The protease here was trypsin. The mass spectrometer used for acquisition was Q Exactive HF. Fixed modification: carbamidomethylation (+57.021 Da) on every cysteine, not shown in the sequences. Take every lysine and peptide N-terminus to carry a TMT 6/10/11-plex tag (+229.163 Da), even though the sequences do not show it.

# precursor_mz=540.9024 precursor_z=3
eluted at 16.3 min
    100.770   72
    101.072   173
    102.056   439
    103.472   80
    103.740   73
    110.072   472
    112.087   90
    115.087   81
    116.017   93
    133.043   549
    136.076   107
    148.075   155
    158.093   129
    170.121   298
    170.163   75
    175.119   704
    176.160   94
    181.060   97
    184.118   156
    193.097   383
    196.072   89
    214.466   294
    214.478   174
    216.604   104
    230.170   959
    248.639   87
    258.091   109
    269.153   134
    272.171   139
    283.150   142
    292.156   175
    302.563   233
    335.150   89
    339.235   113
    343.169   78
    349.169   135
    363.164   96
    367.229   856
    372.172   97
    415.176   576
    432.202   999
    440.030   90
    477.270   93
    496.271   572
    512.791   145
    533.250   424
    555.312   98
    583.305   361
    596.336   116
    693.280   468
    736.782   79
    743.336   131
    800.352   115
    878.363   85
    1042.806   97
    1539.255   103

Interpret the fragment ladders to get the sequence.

A precursor at m/z 540.9024 with charge 3+ means a neutral mass of 1619.685 Da.

Beginning at water plus a proton (19.018), read the y ions from the C-terminus:
y1 175.119: +156.101 = R
y2 335.150: +160.031 = C(+57.02)
y3 432.202: +97.052 = P
y4 533.250: +101.048 = T
y5 693.280: +160.030 = C(+57.02)
y7 878.363: +185.083 = a gap that fits A + N, or G + Q (order open)
Beyond the last y ion, up to the whole peptide (MH+): 742.33 = an unassigned stretch

From a start of one proton (1.007), the b ions read from the N-terminal end:
b1 367.229: +366.222 = H with the terminal +229.16
b2 496.271: +129.042 = E
b3 583.305: +87.034 = S
b4 743.336: +160.031 = C(+57.02)
b5 800.352: +57.016 = G

From b 800.352, y 693.280 and the neutral mass: 128.07 = Q

Spectrum assigned to HESCGQCTPCR (calc. 1619.681 Da).

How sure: 99%
Peak annotations: 101.072 = imm. Q, 102.056 = imm. E, 110.072 = imm. H, 112.087 = imm. R-NH3, 133.043 = imm. C(cam), 158.093 = y1-NH3, 175.119 = y1, 184.118 = b1++, 216.604 = y3++, 230.170 = intact tag, 248.639 = b2++, 258.091 = int PC, 283.150 = b3-H2O++, 292.156 = b3++, 335.150 = y2, 339.235 = a1, 363.164 = b4-H2O++, 367.229 = b1, 372.172 = b4++, 415.176 = y3-NH3, 432.202 = y3, 496.271 = b2, 533.250 = y4, 555.312 = a3, 583.305 = b3, 693.280 = y5, 743.336 = b4, 800.352 = b5, 878.363 = y7